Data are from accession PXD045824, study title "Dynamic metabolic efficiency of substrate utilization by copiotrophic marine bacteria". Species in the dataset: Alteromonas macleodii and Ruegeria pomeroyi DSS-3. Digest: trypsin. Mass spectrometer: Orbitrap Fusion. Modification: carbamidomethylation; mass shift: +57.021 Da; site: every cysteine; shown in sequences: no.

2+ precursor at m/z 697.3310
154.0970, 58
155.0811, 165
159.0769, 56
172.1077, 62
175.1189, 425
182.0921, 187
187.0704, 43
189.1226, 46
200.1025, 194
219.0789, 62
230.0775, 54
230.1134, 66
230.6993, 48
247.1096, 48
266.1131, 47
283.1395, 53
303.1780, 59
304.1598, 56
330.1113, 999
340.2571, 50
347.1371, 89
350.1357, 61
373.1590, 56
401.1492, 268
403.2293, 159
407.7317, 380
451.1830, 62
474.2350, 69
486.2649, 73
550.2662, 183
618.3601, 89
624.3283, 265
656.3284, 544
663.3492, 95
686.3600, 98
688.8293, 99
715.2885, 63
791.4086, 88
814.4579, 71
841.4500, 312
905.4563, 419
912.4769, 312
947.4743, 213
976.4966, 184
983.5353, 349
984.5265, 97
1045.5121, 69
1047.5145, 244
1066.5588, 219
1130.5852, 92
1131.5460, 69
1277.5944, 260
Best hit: QAM(+15.99)AANQLM(+15.99)VER [secure, 99%]
Theoretical neutral mass: 1392.6490 Da
Share of listed intensity explained: 50%
Bond coverage: 10 of 11
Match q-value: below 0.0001
Protein: Crotonyl-CoA reductase (ccrA, Q5LXF6)
Location: 363-374
Stretches of unproven order: Q1-A2
Labelled peaks:
a2	172.1077
y1	175.1189
b2-H2O	182.0921
b2	200.1025
internal-AM(+15.99)	219.0789
internal-M(+15.99)V	247.1096
b3-CH4SO	283.1395
y2	304.1598
b3-NH3	330.1113
b3	347.1371
b4-NH3	401.1492
y3	403.2293
y4-CH4SO	486.2649
y4	550.2662
y5	663.3492
y6	791.4086
y7-CH4SO	841.4500
y7	905.4563
y8	976.4966
y9	1047.5145